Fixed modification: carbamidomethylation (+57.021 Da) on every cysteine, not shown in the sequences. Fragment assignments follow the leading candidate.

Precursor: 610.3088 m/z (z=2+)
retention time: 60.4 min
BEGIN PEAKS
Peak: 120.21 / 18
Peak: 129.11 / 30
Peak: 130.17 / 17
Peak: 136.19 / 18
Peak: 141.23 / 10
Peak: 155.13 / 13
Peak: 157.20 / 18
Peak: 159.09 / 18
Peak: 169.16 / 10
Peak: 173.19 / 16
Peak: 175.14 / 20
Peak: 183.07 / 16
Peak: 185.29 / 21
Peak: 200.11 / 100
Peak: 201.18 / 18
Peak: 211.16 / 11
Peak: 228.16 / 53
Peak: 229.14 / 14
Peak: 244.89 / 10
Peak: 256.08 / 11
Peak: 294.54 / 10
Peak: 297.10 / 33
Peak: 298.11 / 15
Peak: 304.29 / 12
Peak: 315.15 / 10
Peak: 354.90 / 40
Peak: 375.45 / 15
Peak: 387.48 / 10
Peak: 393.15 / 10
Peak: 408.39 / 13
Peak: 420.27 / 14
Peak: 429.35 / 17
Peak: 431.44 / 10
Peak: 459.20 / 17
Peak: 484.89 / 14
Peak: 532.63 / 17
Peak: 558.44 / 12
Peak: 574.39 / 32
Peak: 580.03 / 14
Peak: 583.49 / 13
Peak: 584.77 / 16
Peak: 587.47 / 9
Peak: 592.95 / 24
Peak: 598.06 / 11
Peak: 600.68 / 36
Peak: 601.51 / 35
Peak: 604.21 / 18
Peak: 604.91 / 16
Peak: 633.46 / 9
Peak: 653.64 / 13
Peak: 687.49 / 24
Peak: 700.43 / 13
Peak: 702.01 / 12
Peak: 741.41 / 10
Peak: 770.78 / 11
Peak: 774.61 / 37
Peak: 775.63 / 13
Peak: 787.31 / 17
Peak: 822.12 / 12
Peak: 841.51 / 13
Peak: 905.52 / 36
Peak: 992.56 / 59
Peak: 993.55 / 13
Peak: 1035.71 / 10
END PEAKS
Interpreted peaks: y1-H2O (157.20) | y1 (175.14) | a2 (200.11) | b2-NH3 (211.16) | b2 (228.16) | b3 (315.15) | y4 (459.20) | y5 (574.39) | y6 (687.49) | y7 (774.61) | y7 iso1 (775.63) | y8 (905.52) | y9 (992.56) | y9 iso1 (993.55)
Call: NLSMSLDLNGR
ID confidence: 99%
PTMs: none
Theoretical neutral mass: 1218.6027 Da
Precursor mass error: +0.3 ppm
Explained intensity: 36%
Neutral mass: 1218.603 Da
Residues whose order the peaks leave open: N1-L2, L8-G10

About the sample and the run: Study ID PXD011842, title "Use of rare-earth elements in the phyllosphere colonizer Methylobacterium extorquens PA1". The sample material stems from Methylorubrum extorquens PA1. Experimental condition: strain: PA1; material: bacterial cells; setting: in planta (Arabidopsis thaliana phyllosphere). Protease: trypsin. Spectra were acquired by HCD fragmentation; the instrument was Orbitrap Fusion. Fragment tolerance: 0.5 m/z.